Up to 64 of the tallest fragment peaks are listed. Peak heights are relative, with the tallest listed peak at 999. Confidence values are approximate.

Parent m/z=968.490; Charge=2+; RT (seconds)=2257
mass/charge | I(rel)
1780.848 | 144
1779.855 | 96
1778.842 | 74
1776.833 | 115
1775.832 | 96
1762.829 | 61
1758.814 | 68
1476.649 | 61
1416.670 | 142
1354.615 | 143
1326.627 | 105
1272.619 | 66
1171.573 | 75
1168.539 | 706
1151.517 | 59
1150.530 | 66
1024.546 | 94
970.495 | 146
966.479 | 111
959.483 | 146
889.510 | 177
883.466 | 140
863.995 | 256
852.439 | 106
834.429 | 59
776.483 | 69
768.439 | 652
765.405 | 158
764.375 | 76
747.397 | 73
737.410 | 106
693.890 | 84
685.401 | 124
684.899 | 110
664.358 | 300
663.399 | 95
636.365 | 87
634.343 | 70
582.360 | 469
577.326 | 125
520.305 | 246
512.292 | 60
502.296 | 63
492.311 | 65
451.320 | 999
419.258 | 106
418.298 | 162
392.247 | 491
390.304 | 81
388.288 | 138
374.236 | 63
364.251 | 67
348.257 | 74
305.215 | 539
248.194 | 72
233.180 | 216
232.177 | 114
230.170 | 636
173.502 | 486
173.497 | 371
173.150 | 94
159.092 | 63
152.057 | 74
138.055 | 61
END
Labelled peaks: 451.320 [y1 +K[TMTpro]], 582.360 [y2 +M], 768.439 [y3 +W], 883.466 [y4 +D], 970.495 [y5 +S], 1171.573 [y7 +SN], 1272.619 [y8 +T], 1416.670 [y10 +GS], 392.247 [b1 +[TMTpro]-S], 520.305 [b2 +Q], 577.326 [b3 +G], 664.358 [b4 +S], 765.405 [b5 +T], 852.439 [b6 +S], 966.479 [b7 +N], 1168.539 [b9 +SD], 1354.615 [b10 +W], 502.296 [b2-H2O], 747.397 [b5-H2O], 834.429 [b6-H2O], 1150.530 [b9-H2O], 1151.517 [b9-NH3], 364.251 [a1], 492.311 [a2], 636.365 [a4], 737.410 [a5], 1326.627 [a10], 959.483 [precursor-H2O++], 159.092 [immonium W], 305.215 [whole tag]
Proposed peptides: {"[TMTpro]-SQGSTSNSDWMK[TMTpro]": "very strong"}
Molecular formula: C69[13C]14H132N18[15N]4O28S
Intensity explained: 58%
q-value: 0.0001
Measured neutral mass: 1934.965 Da

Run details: Organism(s): Rattus norvegicus. The sample: material: whole brain. Protease: trypsin. Data were collected with HCD fragmentation on Orbitrap Fusion.